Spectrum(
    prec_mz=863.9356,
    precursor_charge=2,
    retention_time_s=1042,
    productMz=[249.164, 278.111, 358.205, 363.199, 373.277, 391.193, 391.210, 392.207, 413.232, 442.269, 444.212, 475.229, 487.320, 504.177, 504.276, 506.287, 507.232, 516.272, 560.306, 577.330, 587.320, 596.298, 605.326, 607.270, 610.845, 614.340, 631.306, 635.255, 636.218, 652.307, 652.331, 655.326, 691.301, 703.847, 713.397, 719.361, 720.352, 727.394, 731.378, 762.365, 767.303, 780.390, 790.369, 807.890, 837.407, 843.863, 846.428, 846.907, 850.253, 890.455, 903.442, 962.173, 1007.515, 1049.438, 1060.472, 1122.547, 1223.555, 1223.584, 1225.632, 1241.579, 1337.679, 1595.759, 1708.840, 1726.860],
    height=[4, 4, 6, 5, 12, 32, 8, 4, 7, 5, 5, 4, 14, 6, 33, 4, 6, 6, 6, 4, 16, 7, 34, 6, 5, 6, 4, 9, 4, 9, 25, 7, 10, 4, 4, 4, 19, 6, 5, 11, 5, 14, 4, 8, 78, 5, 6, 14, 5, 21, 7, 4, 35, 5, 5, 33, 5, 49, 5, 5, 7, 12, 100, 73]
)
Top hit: VLFGSTSM(ox)LGTGVNAQ(deam)K
Conf.: long shot, 25%
Other candidates: VLFGSTSM(ox)LGTGVN(deam)AQK, long shot, 15%
Localization is not certain.
Observed mass: 1725.857 Da
What each peak is for the first candidate: 560.306 is y5, 1122.547 is y11, 1223.584 is y12, 504.276 is b5, 605.326 is b6, 444.212 is y4-NH3, 587.320 is b6-H2O, 577.330 is a6, 1726.860 is p

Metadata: The protein sample was treated with trypsin for digestion. Acquisition: CID on timsTOF Pro.